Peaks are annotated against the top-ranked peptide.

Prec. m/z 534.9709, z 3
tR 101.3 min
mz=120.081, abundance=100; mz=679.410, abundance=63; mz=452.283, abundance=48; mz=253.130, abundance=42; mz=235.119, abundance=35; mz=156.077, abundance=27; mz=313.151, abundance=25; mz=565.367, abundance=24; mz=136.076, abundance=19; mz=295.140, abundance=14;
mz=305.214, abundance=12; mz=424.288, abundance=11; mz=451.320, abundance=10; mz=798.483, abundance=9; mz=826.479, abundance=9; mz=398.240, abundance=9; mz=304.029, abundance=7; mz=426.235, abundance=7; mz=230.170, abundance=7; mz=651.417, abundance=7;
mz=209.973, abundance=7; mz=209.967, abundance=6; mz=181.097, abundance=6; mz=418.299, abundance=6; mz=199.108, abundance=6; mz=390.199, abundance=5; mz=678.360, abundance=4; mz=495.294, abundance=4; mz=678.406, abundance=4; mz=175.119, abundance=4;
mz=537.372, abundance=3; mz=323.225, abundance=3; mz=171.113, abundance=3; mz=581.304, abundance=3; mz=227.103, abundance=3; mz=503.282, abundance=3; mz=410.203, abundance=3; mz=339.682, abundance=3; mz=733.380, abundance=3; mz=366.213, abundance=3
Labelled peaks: 120.081: immonium F, 679.410: b3, 452.283: b1, 253.130: y2, 235.119: y2-H2O, 156.077: y1, 313.151: int PTN, 565.367: b2, 295.140: int PTN-H2O, 305.214: whole tag, 424.288: a1, 798.483: a4, 826.479: b4, 426.235: int PTNL, 651.417: a3, 181.097: int PT-H2O, 199.108: int PT, 678.360: y6, 537.372: a2, 171.113: int PT-CO, 581.304: y5, 339.682: y6²⁺, 366.213: y3
Leading candidate: [+304.2071]-FINFVPTNLPH (99%)
Modified residues: a TMTpro tag on the N-terminus | Bonds covered: 9 of 10 | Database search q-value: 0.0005 | Precursor neutral mass: 1601.891 Da | Order not fixed by the main ion series: T7-N8

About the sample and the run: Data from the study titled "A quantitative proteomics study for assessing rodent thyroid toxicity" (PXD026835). The sample comes from Rattus norvegicus. Experimental condition: strain: Wistar (RjHan:WI), male; material: liver; fraction: 1. The sample was digested using trypsin. These are HCD spectra acquired on Q Exactive HF.